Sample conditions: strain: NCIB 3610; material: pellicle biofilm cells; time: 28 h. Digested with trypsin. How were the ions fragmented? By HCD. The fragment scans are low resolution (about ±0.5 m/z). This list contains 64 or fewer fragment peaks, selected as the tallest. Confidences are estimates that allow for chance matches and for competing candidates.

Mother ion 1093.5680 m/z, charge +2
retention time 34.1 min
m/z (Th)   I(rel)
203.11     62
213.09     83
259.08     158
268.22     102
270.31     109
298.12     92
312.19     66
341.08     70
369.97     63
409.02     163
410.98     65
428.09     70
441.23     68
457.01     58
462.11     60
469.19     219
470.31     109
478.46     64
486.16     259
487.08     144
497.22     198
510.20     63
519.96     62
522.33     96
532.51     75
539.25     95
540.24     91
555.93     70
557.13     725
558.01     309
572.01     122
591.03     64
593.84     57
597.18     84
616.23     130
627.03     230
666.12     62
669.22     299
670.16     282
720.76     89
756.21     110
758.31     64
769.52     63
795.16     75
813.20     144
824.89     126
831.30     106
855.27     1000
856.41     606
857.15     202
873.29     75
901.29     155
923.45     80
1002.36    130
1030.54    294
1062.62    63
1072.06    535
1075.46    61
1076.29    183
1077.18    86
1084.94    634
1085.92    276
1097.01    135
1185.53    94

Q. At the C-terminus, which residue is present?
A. Arginine, i.e. R.

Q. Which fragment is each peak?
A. 486.16 y4, 557.13 y5, 901.29 y9, 1002.36 y10, 666.12 y13 2+, 923.45 y18 2+, 213.09 b2, 341.08 b3, 497.22 b4, 669.22 b6, 855.27 b8, 259.08 y2-NH3, 539.25 y5-H2O, 469.19 a4, 558.01 y5 isotope, 856.41 b8 isotope

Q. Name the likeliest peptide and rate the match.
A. VIQRGDADVMVTGGTEAPLTR (0.99)

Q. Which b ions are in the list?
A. b2, b3, b4, b6 and b8.